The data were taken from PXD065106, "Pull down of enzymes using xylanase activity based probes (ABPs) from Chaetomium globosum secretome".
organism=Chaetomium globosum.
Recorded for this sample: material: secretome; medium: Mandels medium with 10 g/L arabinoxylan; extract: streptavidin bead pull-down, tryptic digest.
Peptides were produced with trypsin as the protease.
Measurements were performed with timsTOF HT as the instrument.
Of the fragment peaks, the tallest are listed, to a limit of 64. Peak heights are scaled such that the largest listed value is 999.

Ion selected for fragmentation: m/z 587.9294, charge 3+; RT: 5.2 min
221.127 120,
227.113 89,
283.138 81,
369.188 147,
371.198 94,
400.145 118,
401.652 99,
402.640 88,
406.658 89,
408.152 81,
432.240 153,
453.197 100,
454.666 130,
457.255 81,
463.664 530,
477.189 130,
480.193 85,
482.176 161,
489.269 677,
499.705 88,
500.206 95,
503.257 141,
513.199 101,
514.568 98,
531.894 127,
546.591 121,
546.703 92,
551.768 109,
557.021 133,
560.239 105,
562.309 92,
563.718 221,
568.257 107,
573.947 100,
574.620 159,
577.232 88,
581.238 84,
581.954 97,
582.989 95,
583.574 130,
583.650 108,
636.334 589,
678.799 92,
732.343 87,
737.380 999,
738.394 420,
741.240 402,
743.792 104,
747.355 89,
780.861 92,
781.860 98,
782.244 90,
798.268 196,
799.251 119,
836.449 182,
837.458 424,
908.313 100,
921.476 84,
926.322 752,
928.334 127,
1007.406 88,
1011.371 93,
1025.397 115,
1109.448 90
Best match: DSDGHNDGQVTFGGIDK - 90%
Modified residues: none
Error: +3.5 ppm
Share of listed intensity explained: 48%
Bond coverage: 7 of 16
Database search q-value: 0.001
Source protein: Peptidase A1 domain-containing protein (CHGG_10387, Q2GNR7)
Precursor neutral mass: 1760.766 Da
Stretches of unproven order: D1-D7, G14-K17
Explained peaks:
221.127 120 <?>,
227.113 89 <?>,
283.138 81 <?>,
369.188 147 <y7++>,
371.198 94 <?>,
400.145 118 <?>,
401.652 99 <?>,
402.640 88 <?>,
406.658 89 <?>,
408.152 81 <?>,
432.240 153 <y4>,
453.197 100 <?>,
454.666 130 <b9-H2O++>,
457.255 81 <?>,
463.664 530 <b9++>,
477.189 130 <?>,
480.193 85 <?>,
482.176 161 <?>,
489.269 677 <y5>,
499.705 88 <?>,
500.206 95 <?>,
503.257 141 <?>,
513.199 101 <b10++>,
514.568 98 <?>,
531.894 127 <?>,
546.591 121 <?>,
546.703 92 <?>,
551.768 109 <?>,
557.021 133 <?>,
560.239 105 <?>,
562.309 92 <?>,
563.718 221 <b11++>,
568.257 107 <?>,
573.947 100 <?>,
574.620 159 <?>,
577.232 88 <?>,
581.238 84 <?>,
581.954 97 <?>,
582.989 95 <?>,
583.574 130 <?>,
583.650 108 <?>,
636.334 589 <y6>,
678.799 92 <?>,
732.343 87 <?>,
737.380 999 <y7>,
738.394 420 <?>,
741.240 402 <b7>,
743.792 104 <?>,
747.355 89 <?>,
780.861 92 <?>,
781.860 98 <?>,
782.244 90 <?>,
798.268 196 <b8>,
799.251 119 <?>,
836.449 182 <y8>,
837.458 424 <?>,
908.313 100 <b9-H2O>,
921.476 84 <?>,
926.322 752 <b9>,
928.334 127 <?>,
1007.406 88 <?>,
1011.371 93 <?>,
1025.397 115 <b10>,
1109.448 90 <?>